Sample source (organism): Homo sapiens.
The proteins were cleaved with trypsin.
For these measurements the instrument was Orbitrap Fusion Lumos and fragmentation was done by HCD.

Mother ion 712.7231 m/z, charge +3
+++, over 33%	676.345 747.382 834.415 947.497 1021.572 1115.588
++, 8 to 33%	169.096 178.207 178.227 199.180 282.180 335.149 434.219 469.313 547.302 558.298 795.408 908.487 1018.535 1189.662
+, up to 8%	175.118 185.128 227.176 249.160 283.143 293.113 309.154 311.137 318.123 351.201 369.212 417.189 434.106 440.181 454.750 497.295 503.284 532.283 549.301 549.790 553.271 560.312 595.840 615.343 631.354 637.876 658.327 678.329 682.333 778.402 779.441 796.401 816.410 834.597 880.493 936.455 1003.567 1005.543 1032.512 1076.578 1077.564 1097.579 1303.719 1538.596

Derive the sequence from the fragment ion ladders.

The uncharged mass of the precursor at m/z 712.7231 (3+) is 2135.147 Da.

y ladder from the C-terminus, baseline water + proton = 19.018:
y1 175.118: +156.100 = R
y2 335.149: +160.031 = C(+57.02)
y3 434.219: +99.070 = V
y4 547.302: +113.083 = L/I
y5 676.345: +129.043 = E
y6 747.382: +71.037 = A
y7 834.415: +87.033 = S
y8 947.497: +113.082 = L/I
y9 1018.535: +71.038 = A
y10 1115.588: +97.053 = P
Mass difference, last y ion to MH+: 1020.57 = a gap (residues unknown)

b ions in order from the N-terminus, measured from a proton (1.007):
b2 227.176: +226.169 = maybe L/I + L/I
b(n) 469.313: +242.137 = a gap that could be E + L/I, or K + N
b(n) 779.441: +310.128 = a gap that could be F + Y
b(n) 908.487: +129.046 = E
b(n) 1021.572: +113.085 = L/I
b(n) 1189.662: +168.090 = a gap that could be A + P

From these steps alone: [226.169 Da][242.137 Da][310.128 Da]ELPALSAELVC[+57.0215]R. Each L may be isoleucine.

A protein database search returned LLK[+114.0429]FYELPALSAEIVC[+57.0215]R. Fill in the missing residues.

Gap 226.169 -> LL (226.168)
Gap 242.137 -> K[+114.0429] (242.138)
Gap 310.128 -> FY (310.132)
Total: 2135.145 Da calculated, 2135.147 Da from the precursor.

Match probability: 99%
Peak annotations: PA internal 169.10, y1 175.12, AL internal 185.13, a2 199.18, b2 227.18, LPA internal 282.18, FY-CO internal 283.14, YE internal 293.11, FY internal 311.14, y2-NH3 318.12, y2 335.15, PALS internal 369.21, y3-NH3 417.19, y3 434.22, FYE internal 440.18, b6++ 454.75, b3 469.31, y4 547.30, y10-NH3++ 549.79, y10++ 558.30, y5-H2O 658.33, y5 676.35, y6 747.38, b5 779.44, y7-H2O 816.41, y7 834.42, a6 880.49, b6 908.49, y8 947.50, b7-H2O 1003.57, y9 1018.54, b7 1021.57, y10-H2O 1097.58, y10 1115.59, b9 1189.66